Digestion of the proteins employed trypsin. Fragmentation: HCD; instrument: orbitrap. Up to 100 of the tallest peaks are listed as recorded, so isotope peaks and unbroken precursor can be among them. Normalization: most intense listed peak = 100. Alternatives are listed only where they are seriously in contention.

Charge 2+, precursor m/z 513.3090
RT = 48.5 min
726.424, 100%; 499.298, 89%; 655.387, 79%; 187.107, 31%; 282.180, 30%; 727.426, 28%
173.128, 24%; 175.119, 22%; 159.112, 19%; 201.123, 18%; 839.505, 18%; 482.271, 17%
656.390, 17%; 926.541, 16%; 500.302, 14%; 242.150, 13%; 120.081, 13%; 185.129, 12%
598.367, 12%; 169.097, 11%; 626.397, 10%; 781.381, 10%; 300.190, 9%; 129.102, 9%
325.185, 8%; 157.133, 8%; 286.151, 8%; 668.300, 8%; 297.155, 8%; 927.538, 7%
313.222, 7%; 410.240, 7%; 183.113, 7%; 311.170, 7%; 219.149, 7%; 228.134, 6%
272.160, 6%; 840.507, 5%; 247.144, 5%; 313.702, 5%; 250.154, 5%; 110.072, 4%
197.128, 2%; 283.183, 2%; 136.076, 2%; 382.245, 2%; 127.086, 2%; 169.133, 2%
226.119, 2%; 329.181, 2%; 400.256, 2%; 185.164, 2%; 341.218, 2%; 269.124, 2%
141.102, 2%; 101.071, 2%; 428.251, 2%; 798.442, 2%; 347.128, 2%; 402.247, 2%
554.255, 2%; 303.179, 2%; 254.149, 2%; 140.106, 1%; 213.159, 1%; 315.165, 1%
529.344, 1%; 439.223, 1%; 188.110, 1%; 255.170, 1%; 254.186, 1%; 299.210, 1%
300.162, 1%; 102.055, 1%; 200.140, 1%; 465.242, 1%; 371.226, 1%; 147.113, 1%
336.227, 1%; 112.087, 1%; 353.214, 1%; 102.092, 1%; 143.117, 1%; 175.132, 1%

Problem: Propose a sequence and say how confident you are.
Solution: VSIAGVPVQR
Estimated confidence: secure, 99%

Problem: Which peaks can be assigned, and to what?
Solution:
* 101.071 = imm. Q
* 112.087 = imm. R-NH3
* 157.133 = int. IA-CO
* 159.112 = a(2)
* 169.097 = b(2)-H2O
* 169.133 = int. VP-CO
* 173.128 = int. SI-CO
* 175.119 = y(1)
* 183.113 = int. SI-H2O
* 185.129 = int. IA
* 187.107 = b(2)
* 188.110 = b(2) isotope
* 197.128 = int. VP
* 200.140 = int. VQ-CO
* 201.123 = int. SI
* 228.134 = int. VQ
* 242.150 = int. IAG
* 254.149 = int. GVP
* 272.160 = int. SIA
* 282.180 = b(3)-H2O
* 283.183 = b(3)-H2O isotope
* 286.151 = y(2)-NH3
* 300.190 = b(3)
* 303.179 = y(2)
* 325.185 = int. PVQ
* 329.181 = int. SIAG
* 341.218 = int. IAGV
* 353.214 = b(4)-H2O
* 371.226 = b(4)
* 400.256 = a(5)
* 402.247 = y(3)
* 410.240 = b(5)-H2O
* 428.251 = b(5)
* 482.271 = y(4)-NH3
* 499.298 = y(4)
* 500.302 = y(4) isotope
* 598.367 = y(5)
* 655.387 = y(6)
* 656.390 = y(6) isotope
* 726.424 = y(7)
* 727.426 = y(7) isotope
* 839.505 = y(8)
* 840.507 = y(8) isotope
* 926.541 = y(9)
* 927.538 = y(9) isotope

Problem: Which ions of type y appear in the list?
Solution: y1, y2, y3, y4, y5, y6, y7, y8 and y9.